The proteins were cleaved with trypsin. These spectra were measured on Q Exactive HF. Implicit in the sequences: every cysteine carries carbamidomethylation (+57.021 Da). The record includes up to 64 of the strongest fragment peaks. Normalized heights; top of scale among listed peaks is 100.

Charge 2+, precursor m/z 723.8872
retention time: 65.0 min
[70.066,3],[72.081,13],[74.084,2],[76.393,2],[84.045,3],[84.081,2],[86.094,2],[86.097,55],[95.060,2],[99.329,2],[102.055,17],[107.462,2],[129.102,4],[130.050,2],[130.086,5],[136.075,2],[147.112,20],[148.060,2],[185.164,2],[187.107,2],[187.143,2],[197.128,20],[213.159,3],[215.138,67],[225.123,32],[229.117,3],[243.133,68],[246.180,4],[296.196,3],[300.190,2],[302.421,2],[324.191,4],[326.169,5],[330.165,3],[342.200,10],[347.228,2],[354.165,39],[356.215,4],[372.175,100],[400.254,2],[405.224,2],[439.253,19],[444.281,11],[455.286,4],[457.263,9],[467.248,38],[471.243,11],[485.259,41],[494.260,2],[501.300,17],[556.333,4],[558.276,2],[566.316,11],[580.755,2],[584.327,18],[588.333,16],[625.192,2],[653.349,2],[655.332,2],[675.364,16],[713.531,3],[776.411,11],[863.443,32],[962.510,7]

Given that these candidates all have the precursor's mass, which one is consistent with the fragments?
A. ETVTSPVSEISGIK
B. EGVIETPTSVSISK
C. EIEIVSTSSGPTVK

C, i.e. EIEIVSTSSGPTVK. Matched b and y ions: 2 for A, 2 for B and 14 for C.

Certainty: very strong
Assignments: 147.112: y1; 246.180: y2; 347.228: y3; 444.281: y4; 501.300: y5; 588.333: y6; 675.364: y7; 776.411: y8; 863.443: y9; 962.510: y10; 243.133: b2; 372.175: b3; 485.259: b4; 584.327: b5; 129.102: y1-18; 130.086: y1-17; 225.123: b2-18; 354.165: b3-18; 467.248: b4-18; 566.316: b5-18; 653.349: b6-18; 102.055: a1; 215.138: a2; 457.263: a4; 556.333: a5; 185.164: internal IV-28; 187.107: internal VS; 213.159: internal IV; 300.190: internal IVS; 324.191: internal EIV-18; 342.200: internal EIV; 356.215: internal IEI; 455.286: internal IEIV; 70.066: immonium P; 72.081: immonium V; 84.045: immonium E-18; 84.081: immonium K-17; 86.097: immonium L/I